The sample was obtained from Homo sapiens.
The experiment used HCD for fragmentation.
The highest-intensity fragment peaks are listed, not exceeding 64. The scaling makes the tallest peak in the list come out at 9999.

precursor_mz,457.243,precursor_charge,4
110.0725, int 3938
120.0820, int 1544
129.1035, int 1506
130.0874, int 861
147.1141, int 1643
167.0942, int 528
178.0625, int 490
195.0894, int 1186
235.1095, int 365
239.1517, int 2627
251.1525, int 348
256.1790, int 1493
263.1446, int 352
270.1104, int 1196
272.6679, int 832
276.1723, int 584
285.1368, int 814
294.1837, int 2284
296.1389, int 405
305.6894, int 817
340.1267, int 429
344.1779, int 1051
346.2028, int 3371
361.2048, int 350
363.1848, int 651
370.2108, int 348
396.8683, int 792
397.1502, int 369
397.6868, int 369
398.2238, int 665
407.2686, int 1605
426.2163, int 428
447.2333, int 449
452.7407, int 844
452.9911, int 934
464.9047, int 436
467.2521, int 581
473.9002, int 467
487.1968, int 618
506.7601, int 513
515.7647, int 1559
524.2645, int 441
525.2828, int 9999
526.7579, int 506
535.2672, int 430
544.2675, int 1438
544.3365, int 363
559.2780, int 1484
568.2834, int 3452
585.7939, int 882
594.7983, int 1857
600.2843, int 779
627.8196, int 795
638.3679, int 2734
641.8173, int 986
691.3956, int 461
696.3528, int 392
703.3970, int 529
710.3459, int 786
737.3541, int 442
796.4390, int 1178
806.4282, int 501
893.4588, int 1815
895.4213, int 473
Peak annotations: 525.2828 (b5), 110.0725 (imm. H), 568.2834 (b11++), 346.2028 (y5++), 638.3679 (b6), 239.1517 (b2-NH3), 294.1837 (y2), 594.7983 (y10++), 893.4588 (y7), 147.1141 (y1), 407.2686 (y3), 515.7647 (y8++), 120.0820 (imm. F), 129.1035 (y1-H2O), 256.1790 (b2), 559.2780 (b11-H2O++), 270.1104 (internal-PGD), 195.0894 (internal-GH), 796.4390 (b8), 344.1779 (y8+++), 641.8173 (b12++), 452.9911 (parent-NH3++++), 585.7939 (y10-H2O++), 130.0874 (y1-NH3), 452.7407 (parent-H2O++++), 272.6679 (y4++), 285.1368 (internal-FH), 396.8683 (y10+++), 710.3459 (b13++), 398.2238 (internal-FHL), 363.1848 (y9+++), 487.1968 (internal-HSDF), 276.1723 (y2-H2O), 467.2521 (b9++), 167.0942 (internal-GH-CO), 506.7601 (y8-H2O++), 806.4282 (y6), 473.9002 (b13+++), 691.3956 (y5), 447.2333 (y7++), 524.2645 (y14+++), 535.2672 (y9-H2O++), 340.1267 (internal-HSD), 426.2163 (internal-RPGD), 296.1389 (internal-TGH), 397.1502 (internal-GHSD), 263.1446 (b5++), 361.2048 (b7-H2O++), 251.1525 (internal-HL), 370.2108 (b7++)
Peptide: VRPGDLTGHSDFHLFK (99%)
Modified residues: none
Intensity explained: 89%
Protein: Eukaryotic translation initiation factor 4E type 2 (EIF4E2, O60573)
Position in protein: 102-117
Precursor neutral mass: 1824.943 Da
Residues whose order the peaks leave open: V1-R2, P3-D5